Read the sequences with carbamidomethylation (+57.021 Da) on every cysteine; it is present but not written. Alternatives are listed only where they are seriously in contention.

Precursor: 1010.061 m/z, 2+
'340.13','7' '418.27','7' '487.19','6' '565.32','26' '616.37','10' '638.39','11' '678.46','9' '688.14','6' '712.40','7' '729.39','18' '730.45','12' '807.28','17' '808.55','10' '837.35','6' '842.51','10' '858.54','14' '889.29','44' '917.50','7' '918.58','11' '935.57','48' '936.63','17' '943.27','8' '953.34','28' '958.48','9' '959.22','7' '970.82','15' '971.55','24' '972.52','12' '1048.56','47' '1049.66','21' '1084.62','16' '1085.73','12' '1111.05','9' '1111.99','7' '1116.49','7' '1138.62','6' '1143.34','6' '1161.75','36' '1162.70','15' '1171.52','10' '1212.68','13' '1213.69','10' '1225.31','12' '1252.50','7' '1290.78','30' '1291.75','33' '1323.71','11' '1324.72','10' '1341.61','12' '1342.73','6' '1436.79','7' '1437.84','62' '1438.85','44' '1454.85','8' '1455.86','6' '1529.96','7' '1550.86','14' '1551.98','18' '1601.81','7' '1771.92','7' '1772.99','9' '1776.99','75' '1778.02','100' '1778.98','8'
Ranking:
  NKPEIFELIQEIFAVTK (confidence 99%)
Chemical formula: C95H151N21O27
Calculated monoisotopic mass: 2018.1088 Da
Cleavages seen: 14 of 16
Precursor neutral mass: 2018.107 Da
Stretches of unproven order: A14-V15, T16-K17
Fragment matches:
'340.13','7'[b3] '418.27','7'[y4] '487.19','6'[unknown] '565.32','26'[y5 or b5-NH3] '616.37','10'[unknown] '638.39','11'[unknown] '678.46','9'[y6] '688.14','6'[unknown] '712.40','7'[b6-NH3] '729.39','18'[b6] '730.45','12'[unknown] '807.28','17'[unknown] '808.55','10'[unknown] '837.35','6'[unknown] '842.51','10'[unknown] '858.54','14'[b7] '889.29','44'[y15 2+] '917.50','7'[y8-H2O] '918.58','11'[y8-NH3] '935.57','48'[y8] '936.63','17'[y8 isotope] '943.27','8'[unknown] '953.34','28'[y16 2+] '958.48','9'[unknown] '959.22','7'[unknown] '970.82','15'[unknown] '971.55','24'[b8] '972.52','12'[b8 isotope] '1048.56','47'[y9] '1049.66','21'[y9 isotope] '1084.62','16'[b9] '1085.73','12'[b9 isotope] '1111.05','9'[unknown] '1111.99','7'[unknown] '1116.49','7'[unknown] '1138.62','6'[unknown] '1143.34','6'[unknown] '1161.75','36'[y10] '1162.70','15'[y10 isotope] '1171.52','10'[unknown] '1212.68','13'[b10] '1213.69','10'[b10 isotope] '1225.31','12'[unknown] '1252.50','7'[unknown] '1290.78','30'[y11] '1291.75','33'[unknown] '1323.71','11'[b11-H2O] '1324.72','10'[unknown] '1341.61','12'[b11] '1342.73','6'[b11 isotope] '1436.79','7'[b12-H2O] '1437.84','62'[y12] '1438.85','44'[y12 isotope] '1454.85','8'[b12] '1455.86','6'[b12 isotope] '1529.96','7'[unknown] '1550.86','14'[y13] '1551.98','18'[unknown] '1601.81','7'[b13] '1771.92','7'[b15] '1772.99','9'[b15 isotope] '1776.99','75'[y15] '1778.02','100'[y15 isotope] '1778.98','8'[unknown]

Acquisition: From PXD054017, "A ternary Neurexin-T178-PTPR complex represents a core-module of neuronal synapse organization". Species listed for the study: Mus musculus and Rattus norvegicus. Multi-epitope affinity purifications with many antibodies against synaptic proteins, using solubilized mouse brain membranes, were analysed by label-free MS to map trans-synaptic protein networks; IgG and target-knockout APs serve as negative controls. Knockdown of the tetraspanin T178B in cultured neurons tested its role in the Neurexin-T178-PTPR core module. Sample conditions: material: brain membrane fraction; treatment: affinity purification with anti-NRX1A; method: Orbitrap Elite, CID top10. The protease here was trypsin. Ions fragmented via CID. Low-resolution MS/MS; allow 0.5 m/z on fragment masses.